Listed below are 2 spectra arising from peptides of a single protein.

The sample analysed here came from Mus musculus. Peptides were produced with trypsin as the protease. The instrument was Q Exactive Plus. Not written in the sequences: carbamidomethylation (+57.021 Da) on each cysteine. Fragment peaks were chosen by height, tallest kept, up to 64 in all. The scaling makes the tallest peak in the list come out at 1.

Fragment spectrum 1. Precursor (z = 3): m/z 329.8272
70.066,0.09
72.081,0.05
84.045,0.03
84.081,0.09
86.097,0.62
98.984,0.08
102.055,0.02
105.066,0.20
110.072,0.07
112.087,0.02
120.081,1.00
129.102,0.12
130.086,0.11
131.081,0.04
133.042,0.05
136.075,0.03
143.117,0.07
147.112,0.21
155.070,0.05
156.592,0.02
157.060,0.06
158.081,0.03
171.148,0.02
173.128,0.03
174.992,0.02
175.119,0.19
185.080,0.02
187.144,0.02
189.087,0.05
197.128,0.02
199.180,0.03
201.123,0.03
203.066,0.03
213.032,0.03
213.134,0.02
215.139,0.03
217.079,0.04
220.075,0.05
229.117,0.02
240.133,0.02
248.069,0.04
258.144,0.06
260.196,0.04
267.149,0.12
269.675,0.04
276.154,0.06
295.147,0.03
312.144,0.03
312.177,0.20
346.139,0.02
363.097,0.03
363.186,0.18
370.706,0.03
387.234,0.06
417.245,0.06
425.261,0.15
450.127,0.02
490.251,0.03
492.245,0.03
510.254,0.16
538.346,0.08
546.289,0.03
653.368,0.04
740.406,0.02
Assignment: SCSDLLHR [secure, 99%]
Annotated peaks: 175.119 [y1]; 312.177 [y2]; 156.592 [y2++]; 425.261 [y3]; 213.134 [y3++]; 538.346 [y4]; 269.675 [y4++]; 653.368 [y5]; 740.406 [y6]; 370.706 [y6++]; 248.069 [b2]; 450.127 [b4]; 295.147 [y2-NH3]; 220.075 [a2]; 363.097 [internal CSD]; 86.097 [imm(L/I)]; 110.072 [imm(H)]; 112.087 [imm(R-NH3)]; 133.042 [imm(C(cam))]

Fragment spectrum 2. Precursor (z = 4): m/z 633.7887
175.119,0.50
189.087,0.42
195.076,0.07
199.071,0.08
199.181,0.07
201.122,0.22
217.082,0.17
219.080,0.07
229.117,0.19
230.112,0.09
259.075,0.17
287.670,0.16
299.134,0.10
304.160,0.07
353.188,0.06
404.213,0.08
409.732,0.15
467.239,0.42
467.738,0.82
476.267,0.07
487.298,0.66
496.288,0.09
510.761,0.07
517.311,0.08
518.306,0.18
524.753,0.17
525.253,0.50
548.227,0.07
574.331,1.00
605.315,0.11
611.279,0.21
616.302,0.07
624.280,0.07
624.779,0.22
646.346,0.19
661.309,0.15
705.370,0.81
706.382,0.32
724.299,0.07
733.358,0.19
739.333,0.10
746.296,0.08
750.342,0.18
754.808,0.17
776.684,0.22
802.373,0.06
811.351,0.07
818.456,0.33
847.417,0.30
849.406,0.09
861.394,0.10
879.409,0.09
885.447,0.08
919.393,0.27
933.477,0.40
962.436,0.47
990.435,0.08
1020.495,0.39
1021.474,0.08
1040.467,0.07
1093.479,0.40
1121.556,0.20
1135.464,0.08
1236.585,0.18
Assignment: STQSENQHQGAQDTSDLMSPSKR [secure, 99%]
Annotated peaks: 175.119 [y1]; 487.298 [y4]; 574.331 [y5]; 287.670 [y5++]; 705.370 [y6]; 353.188 [y6++]; 818.456 [y7]; 409.732 [y7++]; 933.477 [y8]; 467.239 [y8++]; 1020.495 [y9]; 510.761 [y9++]; 1121.556 [y10]; 1236.585 [y11]; 879.409 [y16++]; 739.333 [y20+++]; 189.087 [b2]; 802.373 [y15-NH3++]; 299.134 [b3-H2O]; 199.071 [internal SE-H2O]; 201.122 [internal DL-CO]; 217.082 [internal SE]; 219.080 [internal MS]; 229.117 [internal DL]; 230.112 [internal TQ]

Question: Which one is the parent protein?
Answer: Integrator complex subunit 10 (Ints10, Q8K2A7).

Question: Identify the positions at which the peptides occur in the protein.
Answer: STQSENQHQGAQDTSDLMSPSKR (213-235), SCSDLLHR (280-287).

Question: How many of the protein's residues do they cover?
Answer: 31 of 710 residues (4%).